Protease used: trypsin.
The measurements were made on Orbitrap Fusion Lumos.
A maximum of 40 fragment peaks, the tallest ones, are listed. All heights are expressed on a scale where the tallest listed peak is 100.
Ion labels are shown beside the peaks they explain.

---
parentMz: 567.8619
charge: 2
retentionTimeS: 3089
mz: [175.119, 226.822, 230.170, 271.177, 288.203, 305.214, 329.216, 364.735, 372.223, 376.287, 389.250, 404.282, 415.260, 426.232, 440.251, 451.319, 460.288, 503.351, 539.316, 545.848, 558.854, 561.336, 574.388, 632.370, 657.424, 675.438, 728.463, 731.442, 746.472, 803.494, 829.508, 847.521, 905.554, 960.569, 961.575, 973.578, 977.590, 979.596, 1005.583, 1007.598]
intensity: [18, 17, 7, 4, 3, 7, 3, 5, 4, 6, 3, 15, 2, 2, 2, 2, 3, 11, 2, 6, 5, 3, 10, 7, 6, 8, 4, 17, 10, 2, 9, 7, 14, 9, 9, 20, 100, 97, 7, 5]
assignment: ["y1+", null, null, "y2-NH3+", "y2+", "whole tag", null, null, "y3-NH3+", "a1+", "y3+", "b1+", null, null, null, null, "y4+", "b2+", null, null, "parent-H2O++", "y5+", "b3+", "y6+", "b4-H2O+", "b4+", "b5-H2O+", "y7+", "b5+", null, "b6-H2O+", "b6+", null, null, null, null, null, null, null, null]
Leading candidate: [+304.2071]-VVATATLR (confidence 99%)
Mods: a TMTpro tag on the N-terminus | Elemental formula: C44[13C]7H92N12[15N]2O14 | Mass error: -0.0 ppm | Intensity explained: 34% | Bond coverage: 7 of 7 | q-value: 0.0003 | Neutral mass: 1133.709 Da